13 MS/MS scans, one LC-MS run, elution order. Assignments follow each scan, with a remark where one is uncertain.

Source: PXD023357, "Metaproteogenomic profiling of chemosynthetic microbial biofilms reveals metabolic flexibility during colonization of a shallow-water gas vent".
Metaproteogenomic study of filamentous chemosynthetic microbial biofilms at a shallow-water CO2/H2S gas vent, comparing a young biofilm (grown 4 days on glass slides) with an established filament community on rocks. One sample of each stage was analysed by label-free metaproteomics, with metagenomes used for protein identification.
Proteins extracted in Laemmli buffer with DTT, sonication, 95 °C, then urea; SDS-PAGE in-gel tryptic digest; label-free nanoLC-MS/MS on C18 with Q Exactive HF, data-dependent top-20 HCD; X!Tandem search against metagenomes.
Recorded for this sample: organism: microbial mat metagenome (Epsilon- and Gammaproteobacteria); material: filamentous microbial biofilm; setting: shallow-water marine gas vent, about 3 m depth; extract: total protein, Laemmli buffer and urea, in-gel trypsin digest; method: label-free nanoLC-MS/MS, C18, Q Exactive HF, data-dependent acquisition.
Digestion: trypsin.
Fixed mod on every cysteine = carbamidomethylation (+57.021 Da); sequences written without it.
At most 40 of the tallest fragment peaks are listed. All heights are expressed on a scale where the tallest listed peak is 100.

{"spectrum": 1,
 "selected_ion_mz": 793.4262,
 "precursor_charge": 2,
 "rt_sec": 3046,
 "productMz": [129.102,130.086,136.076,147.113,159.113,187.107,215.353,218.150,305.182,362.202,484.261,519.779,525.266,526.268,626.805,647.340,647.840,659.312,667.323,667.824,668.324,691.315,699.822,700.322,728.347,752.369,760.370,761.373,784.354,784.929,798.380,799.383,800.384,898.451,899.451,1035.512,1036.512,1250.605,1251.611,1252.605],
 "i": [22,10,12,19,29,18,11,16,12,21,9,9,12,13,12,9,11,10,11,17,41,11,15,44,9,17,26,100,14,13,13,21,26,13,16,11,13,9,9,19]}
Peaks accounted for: 129.10 = y1-H2O, 147.11 = y1, 784.93 = p-NH3++, 647.84 = b13-NH3++, 130.09 = y1-NH3, 484.26 = b9++, 647.34 = b13-H2O++, 519.78 = b10++
Proposed peptides:
1. RGLMTTVHAATATQK: uncertain, 60%
Neutral mass: 1584.838 Da

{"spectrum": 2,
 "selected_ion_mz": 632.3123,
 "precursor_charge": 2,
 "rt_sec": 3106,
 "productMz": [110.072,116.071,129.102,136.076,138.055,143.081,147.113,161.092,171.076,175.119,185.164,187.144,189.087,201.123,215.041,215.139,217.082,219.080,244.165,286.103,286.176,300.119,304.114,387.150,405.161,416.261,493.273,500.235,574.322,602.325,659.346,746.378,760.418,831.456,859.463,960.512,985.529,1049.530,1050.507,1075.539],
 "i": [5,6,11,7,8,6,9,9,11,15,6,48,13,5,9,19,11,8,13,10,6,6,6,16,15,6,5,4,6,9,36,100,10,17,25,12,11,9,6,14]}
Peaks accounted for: 746.38 = y7, 187.14 = int(TL-CO), 659.35 = y6, 859.46 = y8, 215.14 = int(TL), 387.15 = b4-H2O, 405.16 = b4, 175.12 = y1, 1075.54 = y10, 189.09 = b2, 960.51 = y9, 217.08 = int(TD), 171.08 = b2-H2O, 286.10 = b3-H2O, 602.33 = y5, 161.09 = a2, 416.26 = y3, 304.11 = b3, 201.12 = int(LS), 500.24 = b5-H2O
Proposed peptides:
1. STDTLSGGELQR: secure, 99%
Formula: C50H86N16O22
Calculated monoisotopic mass: 1262.6103 Da
Backbone bonds with an ion: 8 of 11
Neutral mass: 1262.610 Da

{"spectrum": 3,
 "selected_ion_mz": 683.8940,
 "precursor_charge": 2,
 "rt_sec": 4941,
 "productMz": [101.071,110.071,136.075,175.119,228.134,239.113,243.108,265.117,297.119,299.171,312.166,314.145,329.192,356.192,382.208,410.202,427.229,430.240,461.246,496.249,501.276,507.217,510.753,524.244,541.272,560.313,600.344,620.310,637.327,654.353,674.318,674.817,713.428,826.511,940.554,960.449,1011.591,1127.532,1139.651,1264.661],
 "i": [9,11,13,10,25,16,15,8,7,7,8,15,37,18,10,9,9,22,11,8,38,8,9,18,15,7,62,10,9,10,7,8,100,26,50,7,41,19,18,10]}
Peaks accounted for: 713.43 = y7, 600.34 = y6, 940.55 = y9, 1011.59 = y10, 501.28 = y5, 329.19 = y3, 826.51 = y8, 228.13 = b2, 430.24 = y4, 1139.65 = y11, 524.24 = b5-NH3, 356.19 = b3, 243.11 = int(NQ), 541.27 = b5, 314.15 = int(NQA), 175.12 = y1, 654.35 = b6, 410.20 = b4-NH3, 637.33 = b6-NH3, 101.07 = imm Q, 427.23 = b4, 312.17 = y3-NH3, 299.17 = int(ANI)
Proposed peptides:
1. INQANIIVATPGR: secure, 99%
Formula: C59H103N19O18
Calculated monoisotopic mass: 1365.7728 Da
Backbone bonds with an ion: 10 of 12
Neutral mass: 1365.773 Da

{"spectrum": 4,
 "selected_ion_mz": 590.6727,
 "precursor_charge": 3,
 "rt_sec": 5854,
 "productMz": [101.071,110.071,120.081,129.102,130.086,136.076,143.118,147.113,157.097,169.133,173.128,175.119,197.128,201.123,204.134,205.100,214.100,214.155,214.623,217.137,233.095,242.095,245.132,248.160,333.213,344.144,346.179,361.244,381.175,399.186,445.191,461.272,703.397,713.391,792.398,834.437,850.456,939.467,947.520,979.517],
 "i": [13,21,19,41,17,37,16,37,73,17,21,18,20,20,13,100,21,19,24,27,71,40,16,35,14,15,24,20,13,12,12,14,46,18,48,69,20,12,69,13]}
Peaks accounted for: 129.10 = y1-H2O, 147.11 = y1, 110.07 = imm H, 850.46 = y9, 214.16 = a2, 713.39 = y8, 130.09 = y1-NH3, 204.13 = y2, 101.07 = a1
Proposed peptides:
1. QIGINPVVVHGGGPQIGK: uncertain, 60%
Neutral mass: 1768.996 Da

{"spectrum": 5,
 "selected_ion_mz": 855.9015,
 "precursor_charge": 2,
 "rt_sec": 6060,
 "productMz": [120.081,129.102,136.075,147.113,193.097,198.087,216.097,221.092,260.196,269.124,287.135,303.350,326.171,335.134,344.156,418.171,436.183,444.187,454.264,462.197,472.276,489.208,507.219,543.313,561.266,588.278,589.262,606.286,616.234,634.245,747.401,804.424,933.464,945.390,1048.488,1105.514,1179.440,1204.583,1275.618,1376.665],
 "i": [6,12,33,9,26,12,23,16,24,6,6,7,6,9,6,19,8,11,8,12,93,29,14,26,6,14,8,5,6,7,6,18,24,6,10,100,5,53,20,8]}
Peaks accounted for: 1105.51 = y11, 472.28 = y4, 1204.58 = y12, 136.08 = imm Y, 489.21 = b5-H2O, 543.31 = y5, 193.10 = a2, 260.20 = y2, 933.46 = y9, 216.10 = int(NT), 1275.62 = y13, 418.17 = b4-H2O, 804.42 = y8, 221.09 = b2, 588.28 = b6-H2O, 507.22 = b5, 129.10 = y1-H2O, 198.09 = int(NT-H2O), 1048.49 = y10, 335.13 = b3, 147.11 = y1, 454.26 = y4-H2O, 1376.67 = y14, 589.26 = b6-NH3, 436.18 = b4, 269.12 = int(NTA-H2O), 326.17 = int(PDL), 120.08 = imm F, 747.40 = y7, 287.14 = int(NTA), 606.29 = b6
Proposed peptides:
1. GYNTAVGDEGGFAPDLK: secure, 99%
Formula: C75H111N19O27
Calculated monoisotopic mass: 1709.7897 Da
Backbone bonds with an ion: 13 of 16
Neutral mass: 1709.788 Da

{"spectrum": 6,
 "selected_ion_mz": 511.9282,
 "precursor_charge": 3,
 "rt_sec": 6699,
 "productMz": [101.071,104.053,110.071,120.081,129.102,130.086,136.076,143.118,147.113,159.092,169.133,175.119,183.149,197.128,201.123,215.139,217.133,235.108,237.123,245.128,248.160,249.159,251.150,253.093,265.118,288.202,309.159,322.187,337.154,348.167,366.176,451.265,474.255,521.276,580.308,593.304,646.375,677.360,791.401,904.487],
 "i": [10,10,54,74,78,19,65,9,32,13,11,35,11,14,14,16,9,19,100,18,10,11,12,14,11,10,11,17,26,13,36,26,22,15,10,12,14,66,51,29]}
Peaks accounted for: 237.12 = a2, 677.36 = y5, 136.08 = imm Y, 110.07 = imm H, 791.40 = y6, 366.18 = int(LDH), 175.12 = y1, 904.49 = y7, 451.27 = y3, 521.28 = y8++, 253.09 = int(DH), 251.15 = int(HL), 265.12 = b2, 580.31 = y4, 288.20 = y2
Proposed peptides:
1. TYLDHLNPEYLR: secure, 99%
Formula: C70H104N18O21
Calculated monoisotopic mass: 1532.7623 Da
Backbone bonds with an ion: 9 of 11
Neutral mass: 1532.763 Da

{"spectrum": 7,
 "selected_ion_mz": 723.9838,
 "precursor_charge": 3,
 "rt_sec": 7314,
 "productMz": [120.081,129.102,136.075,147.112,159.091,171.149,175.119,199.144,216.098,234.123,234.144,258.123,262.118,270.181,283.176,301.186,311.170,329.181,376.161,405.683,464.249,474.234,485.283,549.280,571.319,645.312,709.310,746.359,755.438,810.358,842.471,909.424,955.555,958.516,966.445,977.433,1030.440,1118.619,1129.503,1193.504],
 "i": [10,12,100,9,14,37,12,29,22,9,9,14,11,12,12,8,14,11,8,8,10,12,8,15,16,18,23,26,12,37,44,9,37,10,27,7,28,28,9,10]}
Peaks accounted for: 136.08 = imm Y, 171.15 = a2, 810.36 = y6, 199.14 = b2, 1030.44 = y8, 966.45 = y8-CH4SO, 746.36 = y6-CH4SO, 709.31 = y5, 645.31 = y5-CH4SO, 549.28 = y4, 159.09 = imm W, 258.12 = int(AW), 175.12 = y1, 270.18 = b3, 1193.50 = y9, 1129.50 = y9-CH4SO, 909.42 = y7-CH4SO, 485.28 = y4-CH4SO, 405.68 = y6++, 977.43 = b8
Proposed peptides:
1. VVAWYDNEYGYTCNM[Oxidation]LR: secure, 99%
Formula: C96H136N24O30S2
Calculated monoisotopic mass: 2168.9296 Da
Backbone bonds with an ion: 8 of 16
Neutral mass: 2168.930 Da

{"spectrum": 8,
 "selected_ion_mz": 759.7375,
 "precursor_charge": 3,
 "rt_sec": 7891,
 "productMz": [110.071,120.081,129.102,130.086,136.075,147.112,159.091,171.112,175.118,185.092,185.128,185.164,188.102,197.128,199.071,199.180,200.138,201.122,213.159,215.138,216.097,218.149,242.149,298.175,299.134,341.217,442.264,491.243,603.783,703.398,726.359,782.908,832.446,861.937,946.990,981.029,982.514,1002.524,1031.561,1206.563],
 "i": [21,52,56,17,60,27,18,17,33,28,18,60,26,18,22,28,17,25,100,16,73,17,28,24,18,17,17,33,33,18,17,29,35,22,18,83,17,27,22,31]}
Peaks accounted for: 213.16 = int(IV), 981.03 = y19++, 216.10 = b2, 185.16 = int(IV-CO), 129.10 = y1-H2O, 120.08 = imm F, 832.45 = y16++, 491.24 = y5, 782.91 = y15++, 185.09 = int(PS), 147.11 = y1, 188.10 = a2, 201.12 = y2-NH3, 298.18 = int(PSI), 1031.56 = y20++, 199.07 = b2-NH3, 299.13 = b3-H2O, 703.40 = y7, 218.15 = y2, 200.14 = y2-H2O, 130.09 = y1-NH3, 171.11 = int(VA)
Proposed peptides:
1. NTTPSIVAFTDKGEILVGESAK: probable, 90%
Formula: C100H165N25O35
Calculated monoisotopic mass: 2276.1900 Da
Backbone bonds with an ion: 8 of 21
Neutral mass: 2276.191 Da

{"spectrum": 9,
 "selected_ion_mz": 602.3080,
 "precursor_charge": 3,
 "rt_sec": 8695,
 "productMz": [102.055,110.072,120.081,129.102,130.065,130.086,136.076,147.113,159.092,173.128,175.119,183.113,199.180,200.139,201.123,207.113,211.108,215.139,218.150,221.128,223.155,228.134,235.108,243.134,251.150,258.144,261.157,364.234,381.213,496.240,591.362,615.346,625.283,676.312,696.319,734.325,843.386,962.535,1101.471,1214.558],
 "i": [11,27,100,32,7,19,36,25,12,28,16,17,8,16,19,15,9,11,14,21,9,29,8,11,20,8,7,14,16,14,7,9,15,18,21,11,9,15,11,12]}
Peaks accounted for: 120.08 = imm F, 136.08 = imm Y, 129.10 = y1-H2O, 228.13 = b2, 110.07 = imm H, 147.11 = y1, 696.32 = y6, 251.15 = int(LH), 130.09 = y1-NH3, 201.12 = y2-NH3, 676.31 = y11++, 381.21 = y3, 200.14 = a2, 962.54 = b8, 207.11 = int(YA-CO), 625.28 = y5, 218.15 = y2, 496.24 = y4, 364.23 = int(LLH), 1214.56 = y10, 1101.47 = y9, 102.06 = imm E, 215.14 = int(LE-CO), 243.13 = int(LE), 211.11 = b2-NH3, 843.39 = y7, 223.16 = int(LH-CO), 235.11 = int(YA), 591.36 = b5
Proposed peptides:
1. LNLLHLEEFAEDYAK: secure, 99%
Formula: C83H125N19O26
Calculated monoisotopic mass: 1803.9043 Da
Backbone bonds with an ion: 11 of 14
Neutral mass: 1803.902 Da

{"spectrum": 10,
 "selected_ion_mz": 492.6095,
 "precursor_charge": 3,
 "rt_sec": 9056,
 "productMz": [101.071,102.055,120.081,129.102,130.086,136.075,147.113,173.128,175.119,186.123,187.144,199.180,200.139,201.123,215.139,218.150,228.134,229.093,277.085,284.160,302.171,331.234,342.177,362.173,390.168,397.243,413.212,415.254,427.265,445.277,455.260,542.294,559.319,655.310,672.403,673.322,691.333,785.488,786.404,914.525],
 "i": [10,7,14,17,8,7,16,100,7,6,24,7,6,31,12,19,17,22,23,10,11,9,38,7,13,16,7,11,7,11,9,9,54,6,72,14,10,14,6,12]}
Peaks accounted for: 173.13 = a2, 672.40 = y6, 559.32 = y5, 342.18 = int(INN), 201.12 = b2, 187.14 = int(TL-CO), 277.09 = int(M[Oxidation]E), 229.09 = int(NN), 218.15 = y2, 129.10 = y1-H2O, 228.13 = int(IN), 397.24 = b4-H2O, 147.11 = y1, 673.32 = b6-H2O, 785.49 = y7, 390.17 = int(LM[Oxidation]E), 914.53 = y8, 215.14 = int(TL), 445.28 = y4, 302.17 = b3, 415.25 = b4, 691.33 = b6, 284.16 = b3-H2O, 331.23 = y3, 542.29 = y5-NH3, 455.26 = int(LINN), 130.09 = y1-NH3, 102.06 = imm E, 427.27 = y4-H2O, 362.17 = int(TLM[Oxidation]), 413.21 = int(NNIA), 786.40 = b7-H2O, 200.14 = y2-H2O
Proposed peptides:
1. TVTLM[Oxidation]ELINNIAK: secure, 99%
Formula: C64H114N16O21S
Calculated monoisotopic mass: 1474.8065 Da
Backbone bonds with an ion: 11 of 12
Neutral mass: 1474.807 Da

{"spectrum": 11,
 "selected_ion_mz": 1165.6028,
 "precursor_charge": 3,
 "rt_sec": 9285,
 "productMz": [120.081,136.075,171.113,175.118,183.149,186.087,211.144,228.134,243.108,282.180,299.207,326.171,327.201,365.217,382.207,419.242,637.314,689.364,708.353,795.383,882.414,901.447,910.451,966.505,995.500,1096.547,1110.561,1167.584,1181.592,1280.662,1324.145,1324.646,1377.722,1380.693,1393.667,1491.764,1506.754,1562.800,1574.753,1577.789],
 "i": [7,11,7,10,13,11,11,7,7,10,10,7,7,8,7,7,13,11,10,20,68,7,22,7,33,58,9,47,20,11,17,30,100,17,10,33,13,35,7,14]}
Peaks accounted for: 1377.72 = y13, 882.41 = y8, 1096.55 = y10, 1167.58 = y11, 1562.80 = y15, 1491.76 = y14, 995.50 = y9, 910.45 = b19++, 1181.59 = b12, 795.38 = y7, 1577.79 = b16, 637.31 = y5, 1506.75 = b15, 183.15 = int(PI-CO), 186.09 = int(GQ), 136.08 = imm Y, 211.14 = int(PI), 689.36 = y13++, 1280.66 = y12, 708.35 = y6, 1393.67 = b14, 175.12 = y1, 282.18 = int(PLA), 299.21 = a4, 1110.56 = b11, 326.17 = int(PDI), 419.24 = y3, 243.11 = int(GQG), 901.45 = b19-H2O++, 171.11 = int(GL), 966.51 = b9, 327.20 = b4
Proposed peptides:
1. GVGLYEPIHGSAPDIAGQGIANPLATISSASMMLR: secure, 99%
Formula: C152H248N42O48S2
Calculated monoisotopic mass: 3493.7698 Da
Backbone bonds with an ion: 21 of 34
Neutral mass: 3493.787 Da

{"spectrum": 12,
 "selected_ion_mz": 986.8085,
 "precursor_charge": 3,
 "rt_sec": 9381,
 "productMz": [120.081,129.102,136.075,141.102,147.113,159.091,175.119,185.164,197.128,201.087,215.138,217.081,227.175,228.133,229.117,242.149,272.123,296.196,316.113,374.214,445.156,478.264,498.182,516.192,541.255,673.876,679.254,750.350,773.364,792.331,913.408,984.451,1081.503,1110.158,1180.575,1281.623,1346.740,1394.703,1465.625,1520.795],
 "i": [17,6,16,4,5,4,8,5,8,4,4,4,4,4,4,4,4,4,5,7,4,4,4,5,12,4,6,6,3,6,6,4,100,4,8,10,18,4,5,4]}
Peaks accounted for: 1081.50 = y9, 120.08 = imm F, 136.08 = imm Y, 541.26 = y9++, 1281.62 = y11, 175.12 = y1, 1180.58 = y10, 197.13 = int(VP), 374.21 = y3, 913.41 = y7, 792.33 = b7, 750.35 = y6, 679.25 = b6, 1465.63 = b14, 316.11 = b3, 516.19 = b5, 1394.70 = y12, 984.45 = y8, 445.16 = b4, 272.12 = int(AEA), 215.14 = int(IT), 217.08 = a2, 201.09 = int(AE), 498.18 = b5-H2O
Proposed peptides:
1. EDAEAYLGETVTDAVITVPAYFNDAQR: secure, 99%
Formula: C130H196N32O47
Calculated monoisotopic mass: 2957.3931 Da
Backbone bonds with an ion: 15 of 26
Neutral mass: 2957.404 Da

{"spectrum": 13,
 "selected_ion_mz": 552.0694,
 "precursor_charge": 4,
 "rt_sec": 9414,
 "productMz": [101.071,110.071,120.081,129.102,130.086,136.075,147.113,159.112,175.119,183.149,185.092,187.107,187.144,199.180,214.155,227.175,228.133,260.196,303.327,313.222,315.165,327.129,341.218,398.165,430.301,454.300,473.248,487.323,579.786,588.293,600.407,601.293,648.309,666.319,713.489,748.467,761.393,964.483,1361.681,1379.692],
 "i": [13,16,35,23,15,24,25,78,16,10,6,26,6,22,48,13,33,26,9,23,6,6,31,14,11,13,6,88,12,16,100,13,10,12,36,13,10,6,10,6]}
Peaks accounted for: 600.41 = y6, 487.32 = y5, 159.11 = a2, 713.49 = y7, 228.13 = int(VQ), 341.22 = int(IIN), 187.11 = b2, 260.20 = y2, 147.11 = y1, 129.10 = y1-H2O, 199.18 = int(II-CO), 110.07 = imm H, 130.09 = y1-NH3, 101.07 = imm Q, 227.18 = int(II), 601.29 = b6, 430.30 = y4, 1361.68 = b13-H2O, 315.17 = b3, 187.14 = y3++, 1379.69 = b13
Proposed peptides:
1. SVQTNAIINHAETIILGGLIK: secure, 99%
Formula: C98H169N27O30
Calculated monoisotopic mass: 2204.2529 Da
Backbone bonds with an ion: 11 of 20
Neutral mass: 2204.248 Da